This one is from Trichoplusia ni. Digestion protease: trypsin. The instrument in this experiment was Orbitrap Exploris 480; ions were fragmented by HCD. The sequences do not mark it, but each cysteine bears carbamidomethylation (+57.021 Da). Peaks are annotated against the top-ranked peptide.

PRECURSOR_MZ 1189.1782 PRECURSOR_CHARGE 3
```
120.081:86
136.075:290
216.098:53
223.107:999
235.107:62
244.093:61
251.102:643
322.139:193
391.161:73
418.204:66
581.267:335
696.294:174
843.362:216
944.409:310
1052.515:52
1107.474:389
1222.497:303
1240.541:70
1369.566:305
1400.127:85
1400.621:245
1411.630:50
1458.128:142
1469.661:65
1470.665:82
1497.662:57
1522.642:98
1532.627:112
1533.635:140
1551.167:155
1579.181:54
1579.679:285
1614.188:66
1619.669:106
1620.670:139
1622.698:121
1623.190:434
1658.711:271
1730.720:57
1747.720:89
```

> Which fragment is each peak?
120.081 is F immonium | 136.075 is Y immonium | 216.098 is internal QS | 223.107 is a2 | 235.107 is internal YA | 244.093 is internal DQ | 251.102 is b2 | 322.139 is b3 | 391.161 is b4-H2O | 418.204 is y3 | 581.267 is y4 | 696.294 is y5 | 843.362 is y6 | 944.409 is y7 | 1107.474 is y8 | 1222.497 is y9 | 1240.541 is y19 2+ | 1369.566 is y10 | 1400.127 is y22 2+ | 1400.621 is y22 2+ iso1 | 1469.661 is b14 | 1470.665 is b14 iso1 | 1532.627 is y11 | 1533.635 is y11 iso1 | 1579.181 is y26 2+ | 1614.188 is y27-NH3 2+ | 1619.669 is y12 | 1620.670 is y12 iso1 | 1622.698 is y27 2+ | 1623.190 is y27 2+ iso1 | 1747.720 is y13

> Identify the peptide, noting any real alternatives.
* SYASGGEDGYVRVQSFDQSYFDYTFDYNRE: near certain

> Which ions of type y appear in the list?
y3, y4, y5, y6, y7, y8, y9, y10, y11, y12, y13, y19, y22, y26 and y27.

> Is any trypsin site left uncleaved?
Cleavage did not occur after R12 and R29; the total is 2.

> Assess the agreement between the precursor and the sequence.
With a calculated m/z of 1189.1746, the error comes to +3.1 ppm.

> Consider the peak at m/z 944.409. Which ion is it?
It is y7 at m/z 944.409: the last 7 residues (TFDYNRE), charge 1+.